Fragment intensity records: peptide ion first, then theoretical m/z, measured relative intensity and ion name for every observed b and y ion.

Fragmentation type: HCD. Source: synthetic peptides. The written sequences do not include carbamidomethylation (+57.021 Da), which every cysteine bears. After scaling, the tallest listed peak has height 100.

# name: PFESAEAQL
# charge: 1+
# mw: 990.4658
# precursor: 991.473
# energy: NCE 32
  m/z=245.128 | abundance=58 | assignment=b2
  m/z=260.160 | abundance=12 | assignment=y2
  m/z=374.171 | abundance=100 | assignment=b3
  m/z=461.203 | abundance=41 | assignment=b4
  m/z=532.240 | abundance=27 | assignment=b5
  m/z=661.283 | abundance=51 | assignment=b6
  m/z=732.320 | abundance=38 | assignment=b7
  m/z=860.378 | abundance=10 | assignment=b8

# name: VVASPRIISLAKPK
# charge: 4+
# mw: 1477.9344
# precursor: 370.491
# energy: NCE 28
  m/z=147.113 | abundance=5 | assignment=y1
  m/z=199.144 | abundance=15 | assignment=b2
  m/z=222.152 | abundance=2 | assignment=y4^2
  m/z=244.166 | abundance=61 | assignment=y2
  m/z=270.181 | abundance=3 | assignment=b3
  m/z=278.694 | abundance=3 | assignment=y5^2
  m/z=322.211 | abundance=4 | assignment=y6^2
  m/z=372.261 | abundance=7 | assignment=y3
  m/z=374.917 | abundance=15 | assignment=y10^3
  m/z=403.927 | abundance=4 | assignment=y11^3
  m/z=427.606 | abundance=3 | assignment=y12^3
  m/z=443.298 | abundance=21 | assignment=y4
  m/z=513.345 | abundance=1 | assignment=y9^2
  m/z=556.382 | abundance=9 | assignment=y5
  m/z=561.872 | abundance=100 | assignment=y10^2
  m/z=605.388 | abundance=68 | assignment=y11^2
  m/z=640.906 | abundance=53 | assignment=y12^2
  m/z=643.414 | abundance=22 | assignment=y6
  m/z=756.498 | abundance=1 | assignment=y7

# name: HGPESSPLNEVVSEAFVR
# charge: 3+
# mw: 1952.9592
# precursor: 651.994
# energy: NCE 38
  m/z=175.119 | abundance=31 | assignment=y1
  m/z=195.088 | abundance=8 | assignment=b2
  m/z=274.187 | abundance=6 | assignment=y2
  m/z=346.654 | abundance=7 | assignment=b7^2
  m/z=404.222 | abundance=5 | assignment=y7^2
  m/z=421.183 | abundance=11 | assignment=b4
  m/z=460.217 | abundance=2 | assignment=b9^2
  m/z=492.293 | abundance=30 | assignment=y4
  m/z=508.215 | abundance=4 | assignment=b5
  m/z=524.738 | abundance=21 | assignment=b10^2
  m/z=595.247 | abundance=45 | assignment=b6
  m/z=621.336 | abundance=19 | assignment=y5
  m/z=692.300 | abundance=1 | assignment=b7
  m/z=708.367 | abundance=80 | assignment=y6
  m/z=805.384 | abundance=40 | assignment=b8
  m/z=807.436 | abundance=100 | assignment=y7
  m/z=906.504 | abundance=26 | assignment=y8
  m/z=919.427 | abundance=23 | assignment=b9
  m/z=1035.547 | abundance=8 | assignment=y9
  m/z=1048.469 | abundance=34 | assignment=b10
  m/z=1147.538 | abundance=7 | assignment=b11
  m/z=1149.590 | abundance=9 | assignment=y10

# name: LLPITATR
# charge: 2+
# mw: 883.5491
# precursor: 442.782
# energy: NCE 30
  m/z=175.119 | abundance=7 | assignment=y1
  m/z=224.629 | abundance=4 | assignment=y4^2
  m/z=227.175 | abundance=1 | assignment=b2
  m/z=276.167 | abundance=8 | assignment=y2
  m/z=324.228 | abundance=1 | assignment=b3
  m/z=329.698 | abundance=8 | assignment=y6^2
  m/z=347.204 | abundance=23 | assignment=y3
  m/z=386.240 | abundance=9 | assignment=y7^2
  m/z=448.251 | abundance=100 | assignment=y4
  m/z=561.336 | abundance=11 | assignment=y5
  m/z=658.388 | abundance=9 | assignment=y6
  m/z=771.472 | abundance=2 | assignment=y7

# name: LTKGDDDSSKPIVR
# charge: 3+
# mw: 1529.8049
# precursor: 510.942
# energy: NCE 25
  m/z=175.119 | abundance=5 | assignment=y1
  m/z=215.139 | abundance=17 | assignment=b2
  m/z=242.666 | abundance=9 | assignment=y4^2
  m/z=306.713 | abundance=3 | assignment=y5^2
  m/z=343.234 | abundance=2 | assignment=b3
  m/z=350.229 | abundance=3 | assignment=y6^2
  m/z=387.271 | abundance=1 | assignment=y3
  m/z=393.745 | abundance=30 | assignment=y7^2
  m/z=416.688 | abundance=1 | assignment=b8^2
  m/z=451.259 | abundance=24 | assignment=y8^2
  m/z=484.324 | abundance=58 | assignment=y4
  m/z=508.772 | abundance=8 | assignment=y9^2
  m/z=515.282 | abundance=3 | assignment=b5
  m/z=524.251 | abundance=10 | assignment=b10^2
  m/z=566.286 | abundance=4 | assignment=y10^2
  m/z=594.796 | abundance=81 | assignment=y11^2
  m/z=612.419 | abundance=3 | assignment=y5
  m/z=630.309 | abundance=10 | assignment=b6
  m/z=658.844 | abundance=100 | assignment=y12^2
  m/z=678.854 | abundance=3 | assignment=b13^2
  m/z=699.451 | abundance=2 | assignment=y6
  m/z=709.368 | abundance=29 | assignment=y13^2
  m/z=745.336 | abundance=11 | assignment=b7
  m/z=786.483 | abundance=1 | assignment=y7
  m/z=832.368 | abundance=2 | assignment=b8
  m/z=919.400 | abundance=10 | assignment=b9
  m/z=1047.495 | abundance=3 | assignment=b10

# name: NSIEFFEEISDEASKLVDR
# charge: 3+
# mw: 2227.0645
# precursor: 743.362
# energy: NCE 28
  m/z=175.119 | abundance=7 | assignment=y1
  m/z=202.082 | abundance=27 | assignment=b2
  m/z=290.146 | abundance=3 | assignment=y2
  m/z=315.166 | abundance=27 | assignment=b3
  m/z=389.214 | abundance=3 | assignment=y3
  m/z=444.209 | abundance=11 | assignment=b4
  m/z=459.256 | abundance=1 | assignment=y8^2
  m/z=502.298 | abundance=5 | assignment=y4
  m/z=516.770 | abundance=1 | assignment=y9^2
  m/z=560.286 | abundance=8 | assignment=y10^2
  m/z=591.277 | abundance=2 | assignment=b5
  m/z=616.828 | abundance=7 | assignment=y11^2
  m/z=630.393 | abundance=1 | assignment=y5
  m/z=681.349 | abundance=13 | assignment=y12^2
  m/z=717.425 | abundance=4 | assignment=y6
  m/z=738.346 | abundance=2 | assignment=b6
  m/z=745.870 | abundance=28 | assignment=y13^2
  m/z=788.462 | abundance=4 | assignment=y7
  m/z=819.404 | abundance=53 | assignment=y14^2
  m/z=892.939 | abundance=74 | assignment=y15^2
  m/z=917.505 | abundance=4 | assignment=y8
  m/z=957.460 | abundance=100 | assignment=y16^2
  m/z=1014.002 | abundance=37 | assignment=y17^2
  m/z=1032.532 | abundance=4 | assignment=y9
  m/z=1057.518 | abundance=5 | assignment=y18^2
  m/z=1119.564 | abundance=13 | assignment=y10
  m/z=1232.648 | abundance=4 | assignment=y11
  m/z=1361.691 | abundance=2 | assignment=y12

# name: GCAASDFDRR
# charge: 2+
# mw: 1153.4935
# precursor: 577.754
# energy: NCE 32
  m/z=175.119 | abundance=49 | assignment=y1
  m/z=218.059 | abundance=46 | assignment=b2
  m/z=289.096 | abundance=55 | assignment=b3
  m/z=331.220 | abundance=100 | assignment=y2
  m/z=354.675 | abundance=6 | assignment=y5^2
  m/z=360.134 | abundance=18 | assignment=b4
  m/z=398.191 | abundance=7 | assignment=y6^2
  m/z=433.709 | abundance=13 | assignment=y7^2
  m/z=446.247 | abundance=6 | assignment=y3
  m/z=447.166 | abundance=8 | assignment=b5
  m/z=469.228 | abundance=22 | assignment=y8^2
  m/z=549.243 | abundance=13 | assignment=y9^2
  m/z=562.193 | abundance=8 | assignment=b6
  m/z=593.315 | abundance=24 | assignment=y4
  m/z=708.342 | abundance=2 | assignment=y5
  m/z=709.261 | abundance=4 | assignment=b7
  m/z=795.374 | abundance=7 | assignment=y6
  m/z=824.288 | abundance=15 | assignment=b8
  m/z=866.411 | abundance=6 | assignment=y7
  m/z=937.449 | abundance=7 | assignment=y8
  m/z=980.389 | abundance=12 | assignment=b9

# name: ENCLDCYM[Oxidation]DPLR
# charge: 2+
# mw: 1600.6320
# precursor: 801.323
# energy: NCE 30
  m/z=175.119 | abundance=16 | assignment=y1
  m/z=244.093 | abundance=13 | assignment=b2
  m/z=385.256 | abundance=77 | assignment=y3
  m/z=404.123 | abundance=33 | assignment=b3
  m/z=500.283 | abundance=29 | assignment=y4
  m/z=632.234 | abundance=5 | assignment=b5
  m/z=647.318 | abundance=29 | assignment=y5
  m/z=679.781 | abundance=5 | assignment=y10^2
  m/z=810.381 | abundance=32 | assignment=y6
  m/z=970.412 | abundance=55 | assignment=y7
  m/z=1085.439 | abundance=100 | assignment=y8
  m/z=1198.523 | abundance=39 | assignment=y9
  m/z=1358.554 | abundance=13 | assignment=y10

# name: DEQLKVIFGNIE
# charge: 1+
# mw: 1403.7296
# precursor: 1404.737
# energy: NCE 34
  m/z=245.077 | abundance=16 | assignment=b2
  m/z=373.135 | abundance=100 | assignment=b3
  m/z=486.219 | abundance=49 | assignment=b4
  m/z=579.277 | abundance=2 | assignment=y5
  m/z=614.314 | abundance=9 | assignment=b5
  m/z=713.383 | abundance=55 | assignment=b6
  m/z=826.467 | abundance=18 | assignment=b7
  m/z=919.525 | abundance=3 | assignment=y8
  m/z=973.535 | abundance=3 | assignment=b8
  m/z=1144.600 | abundance=1 | assignment=b10

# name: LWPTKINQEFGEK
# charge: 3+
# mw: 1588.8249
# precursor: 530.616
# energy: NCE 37
  m/z=147.113 | abundance=41 | assignment=y1
  m/z=276.155 | abundance=8 | assignment=y2
  m/z=300.171 | abundance=49 | assignment=b2
  m/z=333.177 | abundance=41 | assignment=y3
  m/z=480.245 | abundance=56 | assignment=y4
  m/z=546.788 | abundance=42 | assignment=y9^2
  m/z=597.312 | abundance=27 | assignment=y10^2
  m/z=609.288 | abundance=24 | assignment=y5
  m/z=645.838 | abundance=64 | assignment=y11^2
  m/z=737.346 | abundance=15 | assignment=y6
  m/z=851.389 | abundance=100 | assignment=y7
  m/z=964.473 | abundance=90 | assignment=y8
  m/z=1092.568 | abundance=35 | assignment=y9
  m/z=1193.616 | abundance=24 | assignment=y10